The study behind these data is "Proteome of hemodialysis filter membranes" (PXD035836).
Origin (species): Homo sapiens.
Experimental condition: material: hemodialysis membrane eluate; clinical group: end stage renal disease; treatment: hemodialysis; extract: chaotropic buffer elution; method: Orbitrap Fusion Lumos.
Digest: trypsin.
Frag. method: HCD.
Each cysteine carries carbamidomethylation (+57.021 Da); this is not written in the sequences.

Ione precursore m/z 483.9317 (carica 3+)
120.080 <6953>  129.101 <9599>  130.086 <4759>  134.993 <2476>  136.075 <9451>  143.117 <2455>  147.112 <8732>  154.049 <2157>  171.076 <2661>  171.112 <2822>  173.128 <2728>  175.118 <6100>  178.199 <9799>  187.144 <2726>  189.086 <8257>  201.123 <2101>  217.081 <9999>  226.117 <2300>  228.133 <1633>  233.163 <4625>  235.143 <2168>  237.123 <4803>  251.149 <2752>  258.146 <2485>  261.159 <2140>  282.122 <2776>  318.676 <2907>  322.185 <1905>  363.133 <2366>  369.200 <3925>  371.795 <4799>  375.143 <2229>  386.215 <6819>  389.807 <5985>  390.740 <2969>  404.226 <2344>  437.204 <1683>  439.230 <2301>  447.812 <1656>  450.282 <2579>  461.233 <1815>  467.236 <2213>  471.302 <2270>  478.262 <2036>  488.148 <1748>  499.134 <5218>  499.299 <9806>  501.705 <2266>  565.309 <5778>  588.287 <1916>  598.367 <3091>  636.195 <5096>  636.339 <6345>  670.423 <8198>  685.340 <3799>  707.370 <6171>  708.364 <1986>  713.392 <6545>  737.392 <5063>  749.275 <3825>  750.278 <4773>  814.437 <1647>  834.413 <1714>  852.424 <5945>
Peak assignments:
* 175.118 = y1 +R
* 322.185 = y2 +F
* 450.282 = y3 +K
* 565.309 = y4 +D
* 636.339 = y5 +A
* 318.676 = y5^2+
* 737.392 = y6 +T
* 369.200 = y6^2+
* 852.424 = y7 +D
* 386.215 = b3 +RTQ
* 499.299 = b4 +L
* 598.367 = b5 +V
* 713.392 = b6 +D
* 814.437 = b7 +T
* 834.413 = y7-H2O
* 471.302 = a4
* 120.080 = imm. F
First choice: RTQLVDTADKFR
ID confidence: very strong, 99%
Modified residues: none
Chemical formula: C62H104N20O20
Calculated mass: 1448.7736 Da
Error: -0.2 ppm
Share of listed intensity explained: 30%
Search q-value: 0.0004
Observed mass: 1448.773 Da